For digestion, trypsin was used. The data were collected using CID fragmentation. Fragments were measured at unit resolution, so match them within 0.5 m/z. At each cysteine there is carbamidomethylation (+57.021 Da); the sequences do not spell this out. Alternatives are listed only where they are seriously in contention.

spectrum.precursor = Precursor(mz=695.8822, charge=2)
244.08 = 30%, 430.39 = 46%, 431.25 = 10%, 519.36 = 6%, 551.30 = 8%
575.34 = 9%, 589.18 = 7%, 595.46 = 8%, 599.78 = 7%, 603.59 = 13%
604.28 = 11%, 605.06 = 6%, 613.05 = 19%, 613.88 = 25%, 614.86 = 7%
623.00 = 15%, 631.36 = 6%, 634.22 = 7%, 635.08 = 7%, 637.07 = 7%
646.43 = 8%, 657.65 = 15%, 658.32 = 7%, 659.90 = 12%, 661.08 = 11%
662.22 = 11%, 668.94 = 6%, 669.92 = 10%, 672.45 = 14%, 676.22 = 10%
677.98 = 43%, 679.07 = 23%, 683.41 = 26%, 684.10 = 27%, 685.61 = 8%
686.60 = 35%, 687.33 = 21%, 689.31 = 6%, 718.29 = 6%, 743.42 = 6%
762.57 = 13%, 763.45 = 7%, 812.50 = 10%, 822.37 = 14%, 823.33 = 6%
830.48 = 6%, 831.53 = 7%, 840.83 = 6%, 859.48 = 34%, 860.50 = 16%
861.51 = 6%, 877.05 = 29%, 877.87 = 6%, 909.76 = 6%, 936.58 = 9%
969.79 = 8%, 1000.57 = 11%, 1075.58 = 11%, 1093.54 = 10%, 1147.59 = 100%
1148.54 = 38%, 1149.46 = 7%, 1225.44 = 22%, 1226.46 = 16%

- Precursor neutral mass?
  1389.750 Da, calculated as (m/z − 1.00728) × 2.

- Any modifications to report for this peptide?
  Nope.

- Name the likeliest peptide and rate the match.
  LAIGTLSTDKFPQ 99%

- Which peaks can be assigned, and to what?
  244.08 (y2), 519.36 (y4), 551.30 (b6-H2O), 623.00 (b12^2), 634.22 (y5), 686.60 (p-H2O^2), 718.29 (y6-NH3), 822.37 (y7), 823.33 (y7 M+1), 1000.57 (b10), 1075.58 (y10-H2O), 1093.54 (y10), 1147.59 (b11), 1148.54 (b11 M+1)

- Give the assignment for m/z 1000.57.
  m/z 1000.57, ion b10, the first 10 residues (LAIGTLSTDK), charge 1+.